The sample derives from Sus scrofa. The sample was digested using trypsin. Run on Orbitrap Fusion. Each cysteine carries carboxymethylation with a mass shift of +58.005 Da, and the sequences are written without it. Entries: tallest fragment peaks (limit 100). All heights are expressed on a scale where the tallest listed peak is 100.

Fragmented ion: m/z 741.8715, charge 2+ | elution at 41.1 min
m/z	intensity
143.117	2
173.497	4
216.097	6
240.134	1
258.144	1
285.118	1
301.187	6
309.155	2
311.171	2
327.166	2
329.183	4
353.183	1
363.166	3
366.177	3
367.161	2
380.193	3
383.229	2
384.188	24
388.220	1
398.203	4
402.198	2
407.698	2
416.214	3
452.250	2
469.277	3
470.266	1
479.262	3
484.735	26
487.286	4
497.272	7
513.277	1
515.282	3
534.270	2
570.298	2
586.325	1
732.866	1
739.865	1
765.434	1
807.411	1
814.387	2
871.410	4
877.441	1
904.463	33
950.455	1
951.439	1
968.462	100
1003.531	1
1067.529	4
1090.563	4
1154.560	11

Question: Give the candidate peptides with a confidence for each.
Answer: SAGISVPGPM(ox)GPSGPR (secure)

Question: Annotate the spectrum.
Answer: 513.277: y5, 570.298: y6, 814.387: y8, 407.698: y8++, 871.410: y9, 968.462: y10, 484.735: y10++, 534.270: y11++, 216.097: b3, 329.183: b4, 416.214: b5, 515.282: b6, 1067.529: b12, 1154.560: b13, 807.411: y9-CH4SO, 904.463: y10-CH4SO, 950.455: y10-H2O, 951.439: y10-NH3, 1003.531: y11-CH4SO, 1090.563: y12-CH4SO, 311.171: b4-H2O, 398.203: b5-H2O, 497.272: b6-H2O, 301.187: a4, 388.220: a5, 487.286: a6, 732.866: prec-H2O++, 240.134: int. GIS-H2O, 258.144: int. GIS

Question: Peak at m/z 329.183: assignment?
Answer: The annotation at m/z 329.183 is b4, which stands for the first 4 residues (SAGI), charge 1+.

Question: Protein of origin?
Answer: Collagen type I alpha 1 chain (COL1A1, A0A8D2C974), residues 174 to 189; it is shared, with other genes numbering 2.

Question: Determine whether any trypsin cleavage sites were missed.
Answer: None were missed.

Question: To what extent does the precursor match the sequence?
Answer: The m/z calculates to 741.8721, so the error is -0.8 ppm.